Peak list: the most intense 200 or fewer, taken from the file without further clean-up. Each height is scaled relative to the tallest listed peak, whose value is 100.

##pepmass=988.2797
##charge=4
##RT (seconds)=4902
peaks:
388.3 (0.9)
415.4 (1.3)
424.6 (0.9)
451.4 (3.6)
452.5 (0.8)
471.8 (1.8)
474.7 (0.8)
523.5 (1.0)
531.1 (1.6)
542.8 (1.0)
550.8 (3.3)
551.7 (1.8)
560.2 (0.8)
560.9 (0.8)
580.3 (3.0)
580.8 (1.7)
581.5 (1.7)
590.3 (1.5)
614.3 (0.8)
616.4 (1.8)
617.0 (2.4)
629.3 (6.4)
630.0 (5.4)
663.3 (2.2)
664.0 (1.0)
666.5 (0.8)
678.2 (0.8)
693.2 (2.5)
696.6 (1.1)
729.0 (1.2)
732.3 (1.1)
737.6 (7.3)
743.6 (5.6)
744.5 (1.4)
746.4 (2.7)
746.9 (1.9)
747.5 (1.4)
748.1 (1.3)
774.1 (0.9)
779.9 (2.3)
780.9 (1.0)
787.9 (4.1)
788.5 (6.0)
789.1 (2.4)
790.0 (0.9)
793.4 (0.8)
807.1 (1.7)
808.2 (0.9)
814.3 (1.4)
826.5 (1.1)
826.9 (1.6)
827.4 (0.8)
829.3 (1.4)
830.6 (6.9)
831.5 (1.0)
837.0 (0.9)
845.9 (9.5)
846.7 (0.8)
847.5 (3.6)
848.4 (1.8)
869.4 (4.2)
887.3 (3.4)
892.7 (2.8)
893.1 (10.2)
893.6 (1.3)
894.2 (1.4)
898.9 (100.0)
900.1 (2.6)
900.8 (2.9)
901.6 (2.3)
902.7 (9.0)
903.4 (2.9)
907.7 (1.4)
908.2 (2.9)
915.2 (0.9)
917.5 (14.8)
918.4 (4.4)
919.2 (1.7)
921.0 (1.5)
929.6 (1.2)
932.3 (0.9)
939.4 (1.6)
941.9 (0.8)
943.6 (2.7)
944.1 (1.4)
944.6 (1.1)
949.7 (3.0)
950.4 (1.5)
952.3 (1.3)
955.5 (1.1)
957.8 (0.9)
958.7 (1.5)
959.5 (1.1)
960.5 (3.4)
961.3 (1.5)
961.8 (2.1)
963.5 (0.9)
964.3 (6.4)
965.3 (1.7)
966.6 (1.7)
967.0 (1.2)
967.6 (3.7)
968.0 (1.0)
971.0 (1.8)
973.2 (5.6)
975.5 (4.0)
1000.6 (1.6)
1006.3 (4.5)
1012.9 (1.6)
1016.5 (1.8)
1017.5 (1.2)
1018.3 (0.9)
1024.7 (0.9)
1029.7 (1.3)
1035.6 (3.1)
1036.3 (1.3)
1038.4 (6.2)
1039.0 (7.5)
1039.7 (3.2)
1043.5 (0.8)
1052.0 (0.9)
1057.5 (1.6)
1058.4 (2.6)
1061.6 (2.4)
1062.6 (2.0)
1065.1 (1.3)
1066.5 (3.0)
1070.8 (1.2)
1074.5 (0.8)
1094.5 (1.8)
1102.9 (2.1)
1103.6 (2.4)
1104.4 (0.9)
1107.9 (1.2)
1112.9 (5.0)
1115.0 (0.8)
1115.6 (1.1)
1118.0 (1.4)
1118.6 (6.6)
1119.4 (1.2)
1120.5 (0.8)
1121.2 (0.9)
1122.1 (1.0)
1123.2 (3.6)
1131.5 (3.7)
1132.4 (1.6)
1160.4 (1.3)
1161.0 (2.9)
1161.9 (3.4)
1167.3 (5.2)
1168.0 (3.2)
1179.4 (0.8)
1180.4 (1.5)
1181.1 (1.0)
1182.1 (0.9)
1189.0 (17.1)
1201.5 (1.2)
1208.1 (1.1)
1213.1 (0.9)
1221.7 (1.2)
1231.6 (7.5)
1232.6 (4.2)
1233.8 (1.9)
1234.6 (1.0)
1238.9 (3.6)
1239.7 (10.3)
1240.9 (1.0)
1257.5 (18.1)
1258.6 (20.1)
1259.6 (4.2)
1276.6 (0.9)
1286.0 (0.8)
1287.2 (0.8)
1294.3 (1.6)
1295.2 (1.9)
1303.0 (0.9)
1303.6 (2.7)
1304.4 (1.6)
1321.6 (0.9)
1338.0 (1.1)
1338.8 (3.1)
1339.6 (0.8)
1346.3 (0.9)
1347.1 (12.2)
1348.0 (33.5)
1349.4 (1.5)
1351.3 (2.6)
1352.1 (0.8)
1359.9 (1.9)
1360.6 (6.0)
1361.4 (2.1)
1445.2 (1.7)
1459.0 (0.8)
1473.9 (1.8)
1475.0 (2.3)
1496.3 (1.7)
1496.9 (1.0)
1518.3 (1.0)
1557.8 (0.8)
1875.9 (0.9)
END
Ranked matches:
1) (tmtpro)-AVDGVTLTGINQTGDQSGQNK(tmtpro)PGSVSSYEK(tmtpro), 0.99
Mods: a TMTpro tag on the N-terminus, a TMTpro tag on K21 and a TMTpro tag on K30
Explained intensity: 22%
Cleavages seen: 16 of 29
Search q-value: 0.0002
Protein match: Protein kinase C and casein kinase substrate in neurons 2 (Pacsin2, A0A2R8W6S4)
Residues: 147-176
Organism: Mus musculus
Observed mass: 3949.090 Da
Peak annotations: 451.4 = y1, 452.5 = y1 isotope, 580.3 = y2, 743.6 = y3, 744.5 = y3 isotope, 746.4 = b5, 830.6 = y4, 831.5 = y4 isotope, 845.9 = y10++, 847.5 = b6, 848.4 = b6 isotope, 902.7 = y11++, 917.5 = y5, 918.4 = y5 isotope, 960.5 = b7, 1061.6 = b8, 1062.6 = b8 isotope, 1103.6 = y7, 1118.6 = b9, 1119.4 = b9 isotope, 1189.0 = y17++, 1231.6 = b10, 1232.6 = b10 isotope, 1257.5 = y9, 1347.1 = b21++

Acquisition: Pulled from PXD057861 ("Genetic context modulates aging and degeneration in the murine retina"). The sample analysed here came from Mus musculus. Experimental condition: material: retina; mixed conditions: nine mouse strains at 4, 12 and 18 months, both sexes, plus pooled carrier channel. Digestion was done with trypsin. The measurements used Orbitrap Eclipse as the mass spectrometer and CID for fragmentation. Fragment masses are of low resolution, good to about 0.5 m/z.